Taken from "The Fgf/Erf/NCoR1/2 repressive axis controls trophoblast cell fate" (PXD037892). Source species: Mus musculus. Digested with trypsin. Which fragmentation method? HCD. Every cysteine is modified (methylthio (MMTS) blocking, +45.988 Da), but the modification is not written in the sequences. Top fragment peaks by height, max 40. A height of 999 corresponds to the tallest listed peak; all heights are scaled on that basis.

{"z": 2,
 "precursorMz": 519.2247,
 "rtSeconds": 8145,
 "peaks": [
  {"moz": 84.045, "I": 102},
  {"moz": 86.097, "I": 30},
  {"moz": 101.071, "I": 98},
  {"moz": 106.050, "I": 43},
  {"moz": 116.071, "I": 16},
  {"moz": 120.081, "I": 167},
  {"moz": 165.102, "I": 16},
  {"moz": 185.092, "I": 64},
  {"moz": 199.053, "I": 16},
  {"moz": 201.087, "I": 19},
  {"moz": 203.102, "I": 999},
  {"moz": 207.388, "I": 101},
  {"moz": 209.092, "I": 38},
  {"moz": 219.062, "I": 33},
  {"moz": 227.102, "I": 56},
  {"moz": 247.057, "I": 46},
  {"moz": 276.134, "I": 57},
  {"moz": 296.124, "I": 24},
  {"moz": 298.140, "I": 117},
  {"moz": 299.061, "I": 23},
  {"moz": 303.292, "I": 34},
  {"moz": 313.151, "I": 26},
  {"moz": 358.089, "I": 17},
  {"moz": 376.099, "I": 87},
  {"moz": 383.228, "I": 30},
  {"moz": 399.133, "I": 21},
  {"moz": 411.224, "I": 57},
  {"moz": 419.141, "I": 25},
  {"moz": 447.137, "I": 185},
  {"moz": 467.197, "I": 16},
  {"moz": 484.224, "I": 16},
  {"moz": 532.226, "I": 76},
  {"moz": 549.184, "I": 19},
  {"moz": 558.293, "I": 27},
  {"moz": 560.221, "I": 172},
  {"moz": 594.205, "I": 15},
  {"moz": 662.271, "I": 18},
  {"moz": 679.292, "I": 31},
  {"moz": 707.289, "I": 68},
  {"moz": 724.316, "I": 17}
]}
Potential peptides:
1) CPEAIFQPS	about even, 50%
2) CPEALFQPS	about even, 50%
These differ only by I and L, which have the same mass.
Annotation, assuming the first: 84.045 Imm-E-H2O, 86.097 Imm-L/I, 101.071 Imm-Q, 106.050 y(1), 120.081 Imm-F, 185.092 y(2)-H2O, 201.087 internal EA, 203.102 y(2), 209.092 internal PE-H2O, 219.062 a(2), 227.102 internal PE, 247.057 b(2), 276.134 internal FQ, 298.140 internal PEA, 313.151 y(3)-H2O, 358.089 b(3)-H2O, 376.099 b(3), 411.224 internal PEAI, 419.141 a(4), 447.137 b(4), 532.226 a(5), 558.293 internal PEAIF, 560.221 b(5), 679.292 a(6), 707.289 b(6)